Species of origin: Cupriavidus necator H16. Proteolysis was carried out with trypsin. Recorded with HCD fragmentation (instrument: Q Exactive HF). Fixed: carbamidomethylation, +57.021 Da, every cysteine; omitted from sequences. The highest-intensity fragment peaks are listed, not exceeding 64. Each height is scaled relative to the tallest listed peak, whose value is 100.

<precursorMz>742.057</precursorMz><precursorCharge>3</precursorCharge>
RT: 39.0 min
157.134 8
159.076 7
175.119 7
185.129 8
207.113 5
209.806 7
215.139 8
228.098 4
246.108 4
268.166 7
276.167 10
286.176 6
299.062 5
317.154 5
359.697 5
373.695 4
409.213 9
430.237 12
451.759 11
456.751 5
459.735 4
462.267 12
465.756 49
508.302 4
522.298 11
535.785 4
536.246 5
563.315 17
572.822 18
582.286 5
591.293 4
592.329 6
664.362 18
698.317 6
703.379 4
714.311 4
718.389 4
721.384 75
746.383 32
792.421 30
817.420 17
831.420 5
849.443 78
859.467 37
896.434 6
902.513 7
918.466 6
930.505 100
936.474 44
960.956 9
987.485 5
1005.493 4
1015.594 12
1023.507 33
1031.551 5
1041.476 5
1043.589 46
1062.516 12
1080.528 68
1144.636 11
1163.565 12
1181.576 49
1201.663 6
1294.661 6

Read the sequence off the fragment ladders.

The precursor m/z of 742.057 at charge 3+ translates to a neutral mass of 2223.149 Da.

From a start of water plus a proton (19.018), the y ions read from the C-terminal end:
y1 175.119: +156.101 = R
y2 276.167: +101.048 = T
y4 462.267: +186.100 = a gap consistent with S + V
y5 563.315: +101.048 = T
y6 664.362: +101.047 = T
y7 721.384: +57.022 = G
y8 792.421: +71.037 = A
y9 849.443: +57.022 = G
y10 936.474: +87.031 = S
y11 1023.507: +87.033 = S
y12 1080.528: +57.021 = G
y13 1181.576: +101.048 = T
y14 1294.661: +113.085 = L/I
From the end of the y ladder to the whole peptide (MH+): 929.50 = a gap that this step does not resolve

Take a proton (1.007) as the start and read the b series from the N-terminus:
b? 536.246: +535.239 = a gap that this step does not resolve
b? 746.383: +210.137 = a gap consistent with L/I + P
b? 859.467: +113.084 = L/I
b? 930.505: +71.038 = A
b? 1043.589: +113.084 = L/I
b? 1144.636: +101.047 = T
b? 1201.663: +57.027 = G

Combined: <gap 535.239><gap 210.137>LALTGSSGAGTT<gap 186.100>TR. These steps give only the mass of each gap. Leu and Ile weigh the same, so both are written L.

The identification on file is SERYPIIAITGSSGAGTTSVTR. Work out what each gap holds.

The gap of 535.239 is SERY, calculated 535.239.
The gap of 210.137 is PI, calculated 210.137.
The gap of 186.100 is SV, calculated 186.100.
Total: 2223.150 Da calculated, 2223.149 Da from the precursor.

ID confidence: very strong
Peaks accounted for: 157.13 is internal IA-CO, 159.08 is internal TG, 175.12 is y1, 185.13 is internal IA, 215.14 is internal IT, 228.10 is internal TGS-H2O, 246.11 is internal TGS, 268.17 is internal AIT-H2O, 276.17 is y2, 286.18 is internal AIT, 317.15 is b5++, 373.70 is b6++, 430.24 is b7++, 456.75 is b8-H2O++, 459.74 is y10-H2O++, 462.27 is y4, 465.76 is b8++, 522.30 is b9++, 536.25 is b4, 563.32 is y5, 572.82 is b10++, 582.29 is y13-H2O++, 591.29 is y13++, 592.33 is b11-H2O++, 664.36 is y6, 703.38 is y7-H2O, 718.39 is a6, 721.38 is y7, 746.38 is b6, 792.42 is y8, 849.44 is y9, 859.47 is b7, 902.51 is a8, 918.47 is y10-H2O, 930.51 is b8, 936.47 is y10, 1005.49 is y11-H2O, 1015.59 is a9, 1023.51 is y11, 1043.59 is b9, 1062.52 is y12-H2O, 1080.53 is y12, 1144.64 is b10, 1163.57 is y13-H2O, 1181.58 is y13, 1201.66 is b11, 1294.66 is y14